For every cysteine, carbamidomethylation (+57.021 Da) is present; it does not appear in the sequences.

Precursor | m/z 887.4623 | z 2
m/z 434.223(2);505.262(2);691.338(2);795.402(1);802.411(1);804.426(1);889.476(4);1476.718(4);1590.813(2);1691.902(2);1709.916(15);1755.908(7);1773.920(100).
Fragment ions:
434.223 y4
505.262 y5 +A
691.338 y6 +W
804.426 y7 +L
1476.718 y13
795.402 y14 2+ +L
1773.920 precursor
Suggested sequence: ALLSTM[+15.9949]HTVLWAGETK
Match confidence: 0.90
PTMs: oxidation on M6
Calculated monoisotopic mass: 1772.9131 Da
Matched intensity: 78%
Backbone bonds with an ion: 6 of 15
Organism: Mus musculus

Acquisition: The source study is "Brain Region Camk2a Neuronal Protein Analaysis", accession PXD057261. Sample from Mus musculus. Brain tissue sonicated in urea/SDS lysis buffer, lipid and nucleic acid removal, pre-clearing, enrichment of azide-labelled proteins on DBCO agarose beads, digestion, desalting; nanoElute C18 25 cm, 32 min gradient, timsTOF Pro DDA-PASEF. Sample details: extract: BONCAT-labelled protein enrichment (DBCO beads). The digest was prepared with trypsin. Which instrument? timsTOF Pro.